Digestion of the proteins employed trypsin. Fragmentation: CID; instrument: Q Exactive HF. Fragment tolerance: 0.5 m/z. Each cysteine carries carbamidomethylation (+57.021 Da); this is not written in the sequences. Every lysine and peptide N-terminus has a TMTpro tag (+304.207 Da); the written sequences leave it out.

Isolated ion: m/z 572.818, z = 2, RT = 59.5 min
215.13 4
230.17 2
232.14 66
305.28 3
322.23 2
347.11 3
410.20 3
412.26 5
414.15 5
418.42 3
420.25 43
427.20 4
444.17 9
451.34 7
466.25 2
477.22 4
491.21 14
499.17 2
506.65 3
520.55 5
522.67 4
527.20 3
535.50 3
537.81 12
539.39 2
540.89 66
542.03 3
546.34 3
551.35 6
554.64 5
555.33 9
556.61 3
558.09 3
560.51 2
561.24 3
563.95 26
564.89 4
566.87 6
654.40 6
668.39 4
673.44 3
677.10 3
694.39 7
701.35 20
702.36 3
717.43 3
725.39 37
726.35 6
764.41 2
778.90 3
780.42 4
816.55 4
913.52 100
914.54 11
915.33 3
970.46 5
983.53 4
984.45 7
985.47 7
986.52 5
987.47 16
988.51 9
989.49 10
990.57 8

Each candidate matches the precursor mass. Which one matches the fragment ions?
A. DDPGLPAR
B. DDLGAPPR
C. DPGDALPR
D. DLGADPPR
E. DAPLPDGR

E, that is, DAPLPDGR. Matches (b and y ions) = 5 for A, 5 for B, 3 for C, 4 for D and 10 for E.

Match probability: 98%
Matched peaks:
| m/z | ion |
|---|---|
| 913.52 | b6 |
| 232.14 | y2 |
| 420.25 | b1 |
| 725.39 | y7 |
| 563.95 | p-H2O²⁺ |
| 701.35 | b4 |
| 491.21 | b2 |
| 914.54 | b6+i |
| 444.17 | y4 |
| 654.40 | y6 |
| 726.35 | y7+i |
| 970.46 | b7 |
| 427.20 | y4-NH3 |
| 780.42 | b5-H2O |
| 215.13 | y2-NH3 |
| 673.44 | a4 |
| 347.11 | y3 |
| 702.36 | b4+i |
| 539.39 | y5-H2O |